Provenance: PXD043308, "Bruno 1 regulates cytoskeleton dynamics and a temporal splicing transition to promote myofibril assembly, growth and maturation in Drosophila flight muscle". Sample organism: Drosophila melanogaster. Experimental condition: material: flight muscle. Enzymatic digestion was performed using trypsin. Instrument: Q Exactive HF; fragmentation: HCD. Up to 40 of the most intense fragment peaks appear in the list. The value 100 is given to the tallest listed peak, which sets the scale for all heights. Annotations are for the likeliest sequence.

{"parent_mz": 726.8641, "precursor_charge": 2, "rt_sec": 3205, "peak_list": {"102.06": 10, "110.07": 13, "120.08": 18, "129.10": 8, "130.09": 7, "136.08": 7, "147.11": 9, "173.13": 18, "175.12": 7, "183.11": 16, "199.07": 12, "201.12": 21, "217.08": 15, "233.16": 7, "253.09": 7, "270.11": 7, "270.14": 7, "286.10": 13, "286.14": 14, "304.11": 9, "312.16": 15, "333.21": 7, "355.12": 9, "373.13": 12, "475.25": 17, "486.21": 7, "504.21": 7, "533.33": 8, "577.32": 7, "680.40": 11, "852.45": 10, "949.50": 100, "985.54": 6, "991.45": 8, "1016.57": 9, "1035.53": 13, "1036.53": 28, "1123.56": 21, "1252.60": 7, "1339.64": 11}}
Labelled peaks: y1 +K 147.11, y3 +SV 333.21, y5 +SL 533.33, y6 +F 680.40, y8 +GD 852.45, y9 +P 949.50, y9++ 475.25, y10 +S 1036.53, y11 +S 1123.56, y12 +E 1252.60, y13 +S 1339.64, b2 +IS 201.12, y1-H2O 129.10, y1-NH3 130.09, b2-H2O 183.11, b3-H2O 312.16, a2 173.13, int(SE-H2O) 199.07, int(SE) 217.08, int(PGD) 270.11, int(SES-H2O) 286.10, int(SES) 304.11, E immonium 102.06, F immonium 120.08
Peptide matches:
- ISESSPGDFSLSVK: 99%
Modified residues: none | Elemental formula: C63H101N15O24 | Theoretical neutral mass: 1451.7144 Da | Cleavages seen: 10 of 13 | Organism: Drosophila melanogaster | Observed mass: 1451.714 Da | Residues the ladder does not order: G7-D8, S10-L11, S12-V13